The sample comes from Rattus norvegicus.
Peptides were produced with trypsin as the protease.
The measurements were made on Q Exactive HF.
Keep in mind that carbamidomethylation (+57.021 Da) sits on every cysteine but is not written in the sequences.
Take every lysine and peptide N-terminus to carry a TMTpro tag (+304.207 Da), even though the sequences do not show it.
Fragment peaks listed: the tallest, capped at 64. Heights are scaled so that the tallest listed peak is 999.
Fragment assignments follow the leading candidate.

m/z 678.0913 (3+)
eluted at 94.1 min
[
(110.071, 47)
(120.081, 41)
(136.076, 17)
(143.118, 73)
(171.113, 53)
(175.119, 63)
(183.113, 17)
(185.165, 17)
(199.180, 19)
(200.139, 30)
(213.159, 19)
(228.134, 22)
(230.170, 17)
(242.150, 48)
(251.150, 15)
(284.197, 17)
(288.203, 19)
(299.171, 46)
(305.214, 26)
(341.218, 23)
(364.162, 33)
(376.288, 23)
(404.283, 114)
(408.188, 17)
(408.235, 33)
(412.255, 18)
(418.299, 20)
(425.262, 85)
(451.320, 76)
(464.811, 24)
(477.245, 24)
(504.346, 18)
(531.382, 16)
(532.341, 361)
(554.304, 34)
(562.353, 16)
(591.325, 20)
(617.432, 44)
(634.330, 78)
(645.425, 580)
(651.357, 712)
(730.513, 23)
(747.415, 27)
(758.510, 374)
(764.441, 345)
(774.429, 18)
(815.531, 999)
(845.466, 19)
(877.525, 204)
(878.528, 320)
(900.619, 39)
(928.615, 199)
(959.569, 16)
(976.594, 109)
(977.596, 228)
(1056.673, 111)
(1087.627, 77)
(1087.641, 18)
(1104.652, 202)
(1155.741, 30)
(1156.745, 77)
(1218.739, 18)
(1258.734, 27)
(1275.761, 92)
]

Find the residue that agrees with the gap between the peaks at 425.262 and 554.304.
The step is 129.042; glutamate (E) has residue mass 129.043 and matches it.

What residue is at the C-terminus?
The residue is arginine (R).

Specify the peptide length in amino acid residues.
15 residues in total.

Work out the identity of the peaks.
175.119 y1 | 288.203 y2 | 425.262 y3 | 554.304 y4 | 651.357 y5 | 764.441 y6 | 877.525 y7 | 976.594 y8 | 1104.652 y9 | 404.283 b1 | 532.341 b2 | 645.425 b3 | 758.510 b4 | 815.531 b5 | 928.615 b6 | 1056.673 b7 | 1155.741 b8 | 408.235 y3-17 | 634.330 y5-17 | 747.415 y6-17 | 959.569 y8-17 | 1087.627 y9-17 | 376.288 a1 | 504.346 a2 | 617.432 a3 | 730.513 a4 | 900.619 a6 | 143.118 int LG-28 | 171.113 int LG | 185.165 int VL-28 | 200.139 int QV-28 | 213.159 int VL | 228.134 int QV | 242.150 int QL | 251.150 int HL | 284.197 int LLG | 299.171 int GLQ | 341.218 int LQV | 364.162 int PEH | 412.255 int QLLG | 477.245 int LPEH | 110.071 Imm-H | 305.214 intact tag

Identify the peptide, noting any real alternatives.
1) VQLLGLQVLLPEHLR | 0.99

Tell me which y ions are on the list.
y1, y2, y3, y4, y5, y6, y7, y8 and y9.

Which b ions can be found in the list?
b1, b2, b3, b4, b5, b6, b7 and b8.

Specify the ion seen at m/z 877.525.
Assignment for m/z 877.525: y7, i.e. the last 7 residues (LLPEHLR), charge 1+.